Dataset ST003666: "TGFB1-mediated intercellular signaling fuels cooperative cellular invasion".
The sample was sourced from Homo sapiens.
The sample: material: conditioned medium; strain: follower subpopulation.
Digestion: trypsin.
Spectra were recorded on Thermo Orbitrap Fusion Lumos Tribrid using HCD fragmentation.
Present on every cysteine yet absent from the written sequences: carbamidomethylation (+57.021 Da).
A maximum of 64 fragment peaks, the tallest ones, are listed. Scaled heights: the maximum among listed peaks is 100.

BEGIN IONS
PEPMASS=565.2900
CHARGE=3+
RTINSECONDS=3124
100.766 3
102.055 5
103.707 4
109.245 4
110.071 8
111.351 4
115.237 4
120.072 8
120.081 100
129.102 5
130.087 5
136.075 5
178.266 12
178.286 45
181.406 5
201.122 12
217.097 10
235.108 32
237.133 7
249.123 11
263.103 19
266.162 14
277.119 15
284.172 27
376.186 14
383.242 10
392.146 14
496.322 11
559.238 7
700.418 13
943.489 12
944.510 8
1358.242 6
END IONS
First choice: FDFEVLNEGFLVHK
Estimated probability: 90%
Mods: none; Theoretical neutral mass: 1692.8512 Da; Share of listed intensity explained: 70%; Cleavages seen: 6 of 13; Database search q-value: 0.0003; Source protein: Beta-1,4-glucuronyltransferase 1 (B4GAT1, O43505); Residues: 361-374; Organism: Homo sapiens; Observed mass: 1692.848 Da; Termini: one end was not made by the enzyme
Peaks accounted for: imm F 120.081 | a(2) 235.108 | y(2) 284.172 | b(2) 263.103 | int. FE 277.119 | y(2)-H2O 266.162 | int. DFE 392.146 | int. FEV 376.186 | y(6) 700.418 | y(8) 943.489 | y(4) 496.322 | int. FE-CO 249.123 | y(3) 383.242 | imm H 110.071 | int. VH 237.133 | y(1)-H2O 129.102 | imm E 102.055 | y(1)-NH3 130.087